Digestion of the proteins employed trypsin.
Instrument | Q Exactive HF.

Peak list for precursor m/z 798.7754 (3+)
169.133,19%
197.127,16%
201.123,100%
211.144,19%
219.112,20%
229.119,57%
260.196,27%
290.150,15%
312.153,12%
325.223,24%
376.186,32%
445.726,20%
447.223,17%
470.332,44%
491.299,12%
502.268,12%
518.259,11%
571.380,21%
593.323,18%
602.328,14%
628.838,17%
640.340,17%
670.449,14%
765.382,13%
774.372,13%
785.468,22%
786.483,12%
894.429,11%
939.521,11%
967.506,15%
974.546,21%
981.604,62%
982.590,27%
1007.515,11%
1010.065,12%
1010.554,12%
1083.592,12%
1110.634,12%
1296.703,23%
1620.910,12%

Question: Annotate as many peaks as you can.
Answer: 260.196 y2 +LK, 470.332 y4 +PI, 571.380 y5 +T, 670.449 y6 +V, 785.468 y7 +D, 981.604 y9 +PV, 491.299 y9^2, 1110.634 y10 +E, 1296.703 y11 +W, 1620.910 y14 +PVK, 974.546 y18^2, 1010.065 y19^2 +A, 1083.592 y20^2 +F, 229.119 b2 +DI, 376.186 b3 +F, 447.223 b4 +A, 518.259 b5 +A, 774.372 b8 +ANA, 640.340 y11-17^2, 201.123 a2, 169.133 PV-28 internal, 197.127 PV internal, 211.144 PI internal, 219.112 FA internal, 290.150 FAA internal, 312.153 PVD internal, 325.223 PVK internal

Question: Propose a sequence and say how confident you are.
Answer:
1. DIFAAANAPVKWEPVDVTPILK [very strong]

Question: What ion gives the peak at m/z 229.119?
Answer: The ion observed at m/z 229.119 is b2. It represents the first 2 residues (DI), charge 1+.